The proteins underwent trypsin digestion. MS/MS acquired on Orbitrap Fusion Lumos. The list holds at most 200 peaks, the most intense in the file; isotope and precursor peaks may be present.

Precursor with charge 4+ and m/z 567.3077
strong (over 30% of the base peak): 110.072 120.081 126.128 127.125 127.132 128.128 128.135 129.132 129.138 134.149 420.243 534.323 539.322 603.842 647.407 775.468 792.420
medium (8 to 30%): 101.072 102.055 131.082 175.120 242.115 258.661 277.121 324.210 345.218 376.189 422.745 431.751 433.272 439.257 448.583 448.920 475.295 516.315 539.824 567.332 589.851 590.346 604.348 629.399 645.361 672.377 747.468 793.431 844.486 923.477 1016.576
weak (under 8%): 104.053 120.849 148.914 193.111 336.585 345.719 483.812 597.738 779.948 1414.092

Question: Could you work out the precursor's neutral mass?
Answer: Result 2265.202 Da; calc: (m/z − 1.00728) × 4.

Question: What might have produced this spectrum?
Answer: [TMTpro]-RLDLFQEHMFEVLER (near certain)

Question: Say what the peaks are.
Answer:
- Imm-Q, 101.07
- Imm-E, 102.06
- Imm-M, 104.05
- Imm-H, 110.07
- Imm-F, 120.08
- reporter ion, 126.13
- reporter ion, 127.13
- reporter ion, 127.13
- reporter ion, 128.13
- reporter ion, 128.14
- reporter ion, 129.13
- reporter ion, 129.14
- reporter ion, 134.15
- y1, 175.12
- y4++, 258.66
- internal FE, 277.12
- b3++, 345.22
- b3++ isotope, 345.72
- internal DLF, 376.19
- b8+++, 448.58
- b8+++ isotope, 448.92
- b5++, 475.30
- y4, 516.32
- b6++, 539.32
- b6++ isotope, 539.82
- b7++, 603.84
- b7++ isotope, 604.35
- y5, 645.36
- b8++, 672.38
- y6, 792.42
- y7, 923.48

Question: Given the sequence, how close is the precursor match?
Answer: The error is +5.1 ppm, given a calculated m/z of 567.3048.